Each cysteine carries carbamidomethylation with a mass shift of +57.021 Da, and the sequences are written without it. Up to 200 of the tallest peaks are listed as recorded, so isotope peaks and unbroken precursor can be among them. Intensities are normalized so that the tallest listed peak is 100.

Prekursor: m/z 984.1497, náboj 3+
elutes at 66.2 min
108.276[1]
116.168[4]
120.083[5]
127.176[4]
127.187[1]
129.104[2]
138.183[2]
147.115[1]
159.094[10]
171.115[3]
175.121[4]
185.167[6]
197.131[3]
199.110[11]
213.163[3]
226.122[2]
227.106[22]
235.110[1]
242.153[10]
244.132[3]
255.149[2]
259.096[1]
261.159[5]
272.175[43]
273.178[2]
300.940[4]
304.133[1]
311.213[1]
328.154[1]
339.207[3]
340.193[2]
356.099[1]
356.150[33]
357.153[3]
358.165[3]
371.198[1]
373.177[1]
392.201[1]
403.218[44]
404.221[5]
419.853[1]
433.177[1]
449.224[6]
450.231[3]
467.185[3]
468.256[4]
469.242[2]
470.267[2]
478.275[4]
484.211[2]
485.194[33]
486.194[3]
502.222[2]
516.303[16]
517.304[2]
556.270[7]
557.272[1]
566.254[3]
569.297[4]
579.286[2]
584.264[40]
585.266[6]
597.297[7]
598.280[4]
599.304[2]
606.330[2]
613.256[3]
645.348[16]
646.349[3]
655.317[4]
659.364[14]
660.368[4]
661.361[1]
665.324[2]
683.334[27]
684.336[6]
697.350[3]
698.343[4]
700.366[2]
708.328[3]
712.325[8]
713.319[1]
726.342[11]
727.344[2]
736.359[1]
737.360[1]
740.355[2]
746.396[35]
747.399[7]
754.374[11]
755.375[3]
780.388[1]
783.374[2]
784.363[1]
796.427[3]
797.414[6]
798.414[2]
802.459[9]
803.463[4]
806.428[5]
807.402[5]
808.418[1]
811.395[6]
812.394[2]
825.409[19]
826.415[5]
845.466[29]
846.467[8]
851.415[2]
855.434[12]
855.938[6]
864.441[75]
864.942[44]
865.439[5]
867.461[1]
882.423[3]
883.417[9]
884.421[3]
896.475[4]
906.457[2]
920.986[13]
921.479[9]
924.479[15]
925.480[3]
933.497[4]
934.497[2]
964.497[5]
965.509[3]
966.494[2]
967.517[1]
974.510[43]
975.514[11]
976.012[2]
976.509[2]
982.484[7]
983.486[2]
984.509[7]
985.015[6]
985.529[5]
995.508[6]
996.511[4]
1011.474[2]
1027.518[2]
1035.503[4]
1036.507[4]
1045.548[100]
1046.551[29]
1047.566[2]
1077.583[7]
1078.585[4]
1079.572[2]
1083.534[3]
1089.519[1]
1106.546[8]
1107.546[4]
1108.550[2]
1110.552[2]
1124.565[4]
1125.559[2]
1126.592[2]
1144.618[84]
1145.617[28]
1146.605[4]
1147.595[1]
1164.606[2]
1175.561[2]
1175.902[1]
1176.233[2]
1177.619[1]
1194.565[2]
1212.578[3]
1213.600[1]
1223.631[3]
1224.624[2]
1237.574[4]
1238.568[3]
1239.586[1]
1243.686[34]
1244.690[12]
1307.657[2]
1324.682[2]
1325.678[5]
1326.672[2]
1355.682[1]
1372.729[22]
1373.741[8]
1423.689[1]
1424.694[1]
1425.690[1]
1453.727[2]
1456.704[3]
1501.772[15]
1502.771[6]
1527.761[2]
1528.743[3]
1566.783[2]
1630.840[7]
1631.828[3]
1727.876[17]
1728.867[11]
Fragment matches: 147.115 [y1]; 261.159 [y2]; 392.201 [y3]; 449.224 [y4]; 659.364 [y6]; 806.428 [y7]; 1035.503 [y9]; 1106.546 [y10]; 1237.574 [y11]; 737.360 [b7]; 851.415 [b8]; 964.497 [b9]; 1077.583 [b10]; 1164.606 [b11]; 1527.761 [b14]; 244.132 [y2-NH3]; 1089.519 [y10-NH3]; 468.256 [b5-NH3]; 1146.605 [b11-H2O]; 1147.595 [b11-NH3]; 129.104 [a2]; 120.083 [imm. F]; 159.094 [imm. W]; 450.231 [y4+i]; 660.368 [y6+i]; 965.509 [b9+i]; 1036.507 [y9+i]; 1078.585 [b10+i]; 1107.546 [y10+i]; 1108.550 [y10+2i]; 1238.568 [y11+i]
Interpretation: GVQISHDNLISFSEWMANDFPLGMNK - good, 90%
Formula: C131H196N34O40S2
Precursor error: +16.4 ppm
Share of listed intensity explained: 8%
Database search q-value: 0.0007
Protein: D-alanine--D-alanyl carrier protein ligase (dltA, A0A7Z8G4I0)
Location: 165-190
Species: Carnobacterium divergens
Measured neutral mass: 2949.427 Da
Order taken from the database: G1-D7, F12-E14, N18-D19, P21-L22
Looks chimeric with: GALPEEEVVAEVTEIMPR [z=2] - 175.121 [y1]; 242.153 [b3]; 272.175 [y2]; 339.207 [b4]; 403.218 [y3]; 516.303 [y4]; 597.297 [b6]; 645.348 [y5]; 726.342 [b7]; 746.396 [y6]; 825.409 [b8]; 845.466 [y7]; 924.479 [b9]; 974.510 [y8]; 1045.548 [y9]; 1124.565 [b11]; 1144.618 [y10]; 1223.631 [b12]; 1243.686 [y11]; 1324.682 [b13]; 1372.729 [y12]; 1453.727 [b14]; 1501.772 [y13]; 1727.876 [y15]

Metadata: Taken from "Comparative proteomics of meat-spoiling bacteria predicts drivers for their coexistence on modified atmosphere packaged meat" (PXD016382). Recorded for this sample: material: bacterial cells; medium: meat simulation medium; time: exponential growth phase. Digestion protease: trypsin. Acquisition: HCD on Q Exactive HF-X.